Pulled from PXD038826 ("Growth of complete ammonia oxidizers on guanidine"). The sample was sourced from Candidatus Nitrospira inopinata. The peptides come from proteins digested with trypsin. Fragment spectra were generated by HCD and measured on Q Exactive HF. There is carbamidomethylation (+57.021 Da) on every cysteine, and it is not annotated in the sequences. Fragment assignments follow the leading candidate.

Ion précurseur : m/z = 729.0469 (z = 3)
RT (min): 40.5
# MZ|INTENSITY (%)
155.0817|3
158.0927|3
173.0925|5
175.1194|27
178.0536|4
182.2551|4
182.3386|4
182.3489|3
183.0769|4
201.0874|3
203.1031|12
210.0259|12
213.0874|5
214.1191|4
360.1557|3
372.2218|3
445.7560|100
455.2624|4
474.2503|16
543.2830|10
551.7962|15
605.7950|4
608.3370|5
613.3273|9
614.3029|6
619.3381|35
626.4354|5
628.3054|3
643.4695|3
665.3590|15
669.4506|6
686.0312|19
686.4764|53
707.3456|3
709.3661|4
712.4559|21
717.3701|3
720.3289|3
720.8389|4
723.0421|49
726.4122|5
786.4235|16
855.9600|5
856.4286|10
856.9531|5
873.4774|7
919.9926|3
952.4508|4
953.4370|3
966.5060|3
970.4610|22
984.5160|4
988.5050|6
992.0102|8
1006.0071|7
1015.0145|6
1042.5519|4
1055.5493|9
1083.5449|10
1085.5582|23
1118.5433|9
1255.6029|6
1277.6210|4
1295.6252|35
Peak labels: 175.1194 -> y1+ +R | 474.2503 -> y4+ +PMA | 372.2218 -> y6++ +IR | 445.7560 -> y7++ +F | 551.7962 -> y9++ +PD | 608.3370 -> y10++ +I | 665.3590 -> y11++ +N | 786.4235 -> y13++ +LE | 619.3381 -> y15+++ +QR | 686.0312 -> y17+++ +AE | 201.0874 -> b2+ +EA | 970.4610 -> b8+ | 1083.5449 -> b9+ +I | 1295.6252 -> b11+ +PD | 1006.0071 -> b17++ | 158.0927 -> y1-NH3+ | 613.3273 -> y5-NH3+ | 726.4122 -> y6-NH3+ | 873.4774 -> y7-NH3+ | 988.5050 -> y8-NH3+ | 1085.5582 -> y9-NH3+ | 543.2830 -> y9-NH3++ | 855.9600 -> y14-NH3++ | 919.9926 -> y15-NH3++ | 984.5160 -> y16-NH3++ | 183.0769 -> b2-H2O+ | 709.3661 -> b6-H2O+ | 952.4508 -> b8-H2O+ | 953.4370 -> b8-NH3+ | 1277.6210 -> b11-H2O+ | 173.0925 -> a2+ | 1055.5493 -> a9+ | 723.0421 -> p-H2O+++ | 213.0874 -> int. PD | 360.1557 -> int. PDF
Proposed peptide: EAEQRLENIPDFIRPMAR (prob. 99%)
PTMs: none
Elemental formula: C94H153N29O29S
Theoretical neutral mass: 2184.1110 Da
Precursor mass error: +3.6 ppm
Explained intensity: 70%
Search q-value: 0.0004
Protein: Light-independent protochlorophyllide reductase subunit B-like C-terminal domain-containing protein (NITINOP_1279, A0A0S4KSW5)